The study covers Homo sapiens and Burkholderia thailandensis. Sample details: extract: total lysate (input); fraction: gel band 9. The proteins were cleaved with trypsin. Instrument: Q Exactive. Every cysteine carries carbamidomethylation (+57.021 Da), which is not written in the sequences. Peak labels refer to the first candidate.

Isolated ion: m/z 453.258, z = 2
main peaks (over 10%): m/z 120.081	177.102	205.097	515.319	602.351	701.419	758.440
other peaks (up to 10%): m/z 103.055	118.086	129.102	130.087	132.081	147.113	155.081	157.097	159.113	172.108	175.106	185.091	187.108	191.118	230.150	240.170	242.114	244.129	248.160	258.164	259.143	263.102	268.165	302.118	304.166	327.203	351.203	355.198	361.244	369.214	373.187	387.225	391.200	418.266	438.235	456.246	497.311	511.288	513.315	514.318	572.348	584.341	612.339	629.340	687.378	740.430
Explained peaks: immonium F 120.08, y1-H2O 129.10, y1-NH3 130.09, y1 147.11, int PG 155.08, int GV 157.10, int VS-CO 159.11, a2 177.10, int SP 185.09, int VS 187.11, b2 205.10, y2-H2O 230.15, int SPG 242.11, int GVS 244.13, y2 248.16, y5²⁺ 258.16, int PGL 268.17, b3 304.17, int SPGL 355.20, y3 361.24, int PGLT 369.21, b4-H2O 373.19, b4 391.20, y4 418.27, y5-H2O 497.31, y5 515.32, y6-H2O 584.34, y6 602.35, y7 701.42, y8-H2O 740.43, y8 758.44
Candidate: FGVSPGLTK - secure
Chemical formula: C42H68N10O12; Monoisotopic mass: 904.5018 Da; Matched intensity: 89%; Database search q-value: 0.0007; Source protein: 2-dehydro-3-deoxy-phosphogluconate aldolase (eda, A0AAW9CT32); Protein positions: 86-94; Order not fixed by the main ion series: none